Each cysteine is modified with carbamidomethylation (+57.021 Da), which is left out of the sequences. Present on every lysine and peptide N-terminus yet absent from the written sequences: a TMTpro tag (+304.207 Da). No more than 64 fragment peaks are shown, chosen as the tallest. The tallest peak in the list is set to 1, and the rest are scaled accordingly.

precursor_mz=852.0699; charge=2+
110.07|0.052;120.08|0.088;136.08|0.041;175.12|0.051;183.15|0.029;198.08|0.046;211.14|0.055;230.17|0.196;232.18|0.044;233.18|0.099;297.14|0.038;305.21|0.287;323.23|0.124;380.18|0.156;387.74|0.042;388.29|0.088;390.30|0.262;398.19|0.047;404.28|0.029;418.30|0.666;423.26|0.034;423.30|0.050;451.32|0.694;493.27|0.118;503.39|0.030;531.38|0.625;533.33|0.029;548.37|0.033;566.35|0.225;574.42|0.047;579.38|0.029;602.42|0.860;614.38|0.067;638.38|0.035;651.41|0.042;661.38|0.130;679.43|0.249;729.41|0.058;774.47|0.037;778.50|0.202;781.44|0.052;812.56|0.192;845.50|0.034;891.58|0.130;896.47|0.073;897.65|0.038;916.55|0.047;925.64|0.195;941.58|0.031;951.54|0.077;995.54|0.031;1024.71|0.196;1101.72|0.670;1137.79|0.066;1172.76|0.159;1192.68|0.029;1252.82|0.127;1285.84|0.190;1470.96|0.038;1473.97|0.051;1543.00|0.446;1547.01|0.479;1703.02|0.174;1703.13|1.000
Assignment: ILAPLLVLDK
Confidence: very high
Mods: only the fixed ones
Precursor error: -0.1 ppm
Intensity explained: 69%
Cleavages seen: 8 of 9
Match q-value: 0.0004
Source protein: AP complex subunit sigma (AP4S1, A0A9F2N0P4)
Species: Python bivittatus
Assigned peaks:
- 183.15: internal-PL-CO
- 211.14: internal-PL
- 305.21: cleaved tag
- 390.30: a1
- 418.30: b1
- 423.30: internal-PLLV
- 451.32: y1
- 503.39: a2
- 531.38: b2
- 566.35: y2
- 574.42: a3
- 602.42: b3
- 651.41: internal-PLLVLD
- 679.43: y3
- 778.50: y4
- 812.56: b5
- 891.58: y5
- 897.65: a6
- 925.64: b6
- 1024.71: b7
- 1101.72: y7
- 1137.79: b8
- 1172.76: y8
- 1252.82: b9
- 1285.84: y9
- 1703.13: precursor

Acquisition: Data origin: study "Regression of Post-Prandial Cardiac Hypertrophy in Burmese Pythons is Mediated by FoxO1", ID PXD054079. Source organism: Python bivittatus. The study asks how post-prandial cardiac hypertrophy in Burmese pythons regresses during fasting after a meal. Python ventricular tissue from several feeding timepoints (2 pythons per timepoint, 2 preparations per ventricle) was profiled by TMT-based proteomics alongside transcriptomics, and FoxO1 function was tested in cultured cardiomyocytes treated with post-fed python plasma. Sample conditions: material: heart ventricle tissue; mixed: pooled feeding timepoints (TMT multiplex). The protein sample was treated with trypsin for digestion. Analysis was carried out on Q Exactive HF-X. Multiply charged fragments may be listed at their singly charged m/z, since the data were charge-deconvoluted.